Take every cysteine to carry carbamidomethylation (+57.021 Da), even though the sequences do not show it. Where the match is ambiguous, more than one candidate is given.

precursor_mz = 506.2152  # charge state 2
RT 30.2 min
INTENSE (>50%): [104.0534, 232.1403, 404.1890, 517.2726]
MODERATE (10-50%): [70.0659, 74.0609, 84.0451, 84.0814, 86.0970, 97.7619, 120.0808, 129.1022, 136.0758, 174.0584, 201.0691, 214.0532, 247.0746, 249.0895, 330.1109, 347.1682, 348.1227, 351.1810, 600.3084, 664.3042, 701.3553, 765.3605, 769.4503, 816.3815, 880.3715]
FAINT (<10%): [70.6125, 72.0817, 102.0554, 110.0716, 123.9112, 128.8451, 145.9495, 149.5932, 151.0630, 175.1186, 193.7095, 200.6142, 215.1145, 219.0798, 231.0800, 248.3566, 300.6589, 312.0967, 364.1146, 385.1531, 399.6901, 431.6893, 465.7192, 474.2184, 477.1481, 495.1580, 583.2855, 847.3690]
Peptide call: MDTM[Oxidation]IGDGR (confident)
Precursor mass error: -0.3 ppm
Explained intensity: 66%
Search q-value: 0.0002
Protein: Trinucleotide repeat-containing gene 6C protein (TNRC6C, Q9HCJ0)
Position in protein: 284-292
Species: Homo sapiens
Precursor neutral mass: 1010.416 Da
Fragment annotation: y1 at 175.1186; y2 at 232.1403; y3 at 347.1682; y4 at 404.1890; y5 at 517.2726; y6 at 664.3042; y7 at 765.3605; b2 at 247.0746; b3 at 348.1227; b4 at 495.1580; y2-NH3 at 215.1145; y6-CH4SO at 600.3084; y7-CH4SO at 701.3553; y8-CH4SO at 816.3815; y8-H2O 2+ at 431.6893; b3-H2O at 330.1109; b4-H2O at 477.1481; a2 at 219.0798; p-CH4SO 2+ at 474.2184; TM[Oxidation]-H2O internal at 231.0800; TM[Oxidation] internal at 249.0895; DTM[Oxidation] internal at 364.1146; imm. T at 74.0609; imm. L/I at 86.0970; imm. M at 104.0534

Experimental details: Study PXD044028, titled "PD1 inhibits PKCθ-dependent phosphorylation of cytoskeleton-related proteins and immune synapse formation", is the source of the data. The sample material stems from Homo sapiens. Experimental condition: material: primary CD4 T cells; extract: anti-PKCθ immunoprecipitation. Digestion of the proteins employed trypsin.